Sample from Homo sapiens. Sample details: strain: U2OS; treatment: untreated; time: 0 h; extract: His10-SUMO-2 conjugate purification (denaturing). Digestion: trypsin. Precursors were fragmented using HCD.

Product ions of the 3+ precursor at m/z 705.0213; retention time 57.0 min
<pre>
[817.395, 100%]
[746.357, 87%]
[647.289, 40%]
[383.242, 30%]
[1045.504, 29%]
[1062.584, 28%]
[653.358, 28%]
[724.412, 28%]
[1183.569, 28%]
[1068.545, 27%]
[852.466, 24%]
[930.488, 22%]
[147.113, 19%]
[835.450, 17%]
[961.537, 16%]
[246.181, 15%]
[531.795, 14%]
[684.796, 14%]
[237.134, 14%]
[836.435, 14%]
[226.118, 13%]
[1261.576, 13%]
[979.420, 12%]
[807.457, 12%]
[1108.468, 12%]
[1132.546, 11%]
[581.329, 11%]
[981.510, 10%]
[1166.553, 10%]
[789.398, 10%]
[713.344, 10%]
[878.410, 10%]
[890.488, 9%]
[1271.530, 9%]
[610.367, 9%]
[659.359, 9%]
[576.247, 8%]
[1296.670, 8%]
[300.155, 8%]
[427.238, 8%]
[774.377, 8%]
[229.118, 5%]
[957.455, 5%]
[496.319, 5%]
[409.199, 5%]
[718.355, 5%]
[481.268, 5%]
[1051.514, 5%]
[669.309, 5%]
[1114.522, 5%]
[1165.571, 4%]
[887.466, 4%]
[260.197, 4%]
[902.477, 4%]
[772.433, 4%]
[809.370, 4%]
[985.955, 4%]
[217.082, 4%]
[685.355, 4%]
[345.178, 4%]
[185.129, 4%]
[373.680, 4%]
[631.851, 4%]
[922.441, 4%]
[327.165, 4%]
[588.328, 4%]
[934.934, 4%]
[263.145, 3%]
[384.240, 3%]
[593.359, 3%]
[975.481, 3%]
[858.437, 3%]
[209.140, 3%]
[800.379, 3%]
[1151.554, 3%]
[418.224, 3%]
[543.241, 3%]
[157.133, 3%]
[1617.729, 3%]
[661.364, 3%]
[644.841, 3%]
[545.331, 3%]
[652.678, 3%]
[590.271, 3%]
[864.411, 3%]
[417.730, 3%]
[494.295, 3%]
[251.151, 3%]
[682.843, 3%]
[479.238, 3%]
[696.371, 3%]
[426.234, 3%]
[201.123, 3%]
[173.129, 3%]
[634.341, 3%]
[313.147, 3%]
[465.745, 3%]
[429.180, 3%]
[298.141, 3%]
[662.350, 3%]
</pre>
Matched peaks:
  147.113 y1 +K
  246.181 y2 +V
  383.242 y3 +H
  496.319 y4 +I
  610.367 y5 +N
  724.412 y6 +N
  852.466 y7 +Q
  981.510 y8 +E
  1068.545 y9 +S
  1183.569 y10 +D
  1296.670 y11 +L
  429.180 b3 +(carb)-DNR
  576.247 b4 +F
  647.289 b5 +A
  746.357 b6 +V
  373.680 b6^2+
  817.395 b7 +A
  409.199 b7^2+
  930.488 b8 +L
  465.745 b8^2+
  1045.504 b9 +D
  1132.546 b10 +S
  1261.576 b11 +E
  1617.729 b14 +QNN
  809.370 b14^2+
  835.450 y7-17
  418.224 y7-17^2+
  1051.514 y9-17
  1165.571 y10-18
  1166.553 y10-17
  800.379 b7-17
  1114.522 b10-18
  789.398 a7
  157.133 AL-28 internal
  185.129 AL internal
  201.123 LD-28 internal
  209.140 HV-28 internal
  217.082 SE internal
  229.118 LD internal
  237.134 HV internal
  251.151 IH internal
  300.155 ALD internal
  479.238 NNIH internal
Peptide matches:
- (carb)-DNRFAVALDSEQNNIHVK 99%
Modified residues: carbamylation on the N-terminus
Chemical formula: C89H141N29O31
Calculated monoisotopic mass: 2112.0348 Da
Mass error: +3.4 ppm
Matched intensity: 63%
Cleavages seen: 15 of 17
Neutral mass: 2112.042 Da
Order not fixed by the main ion series: D1-R3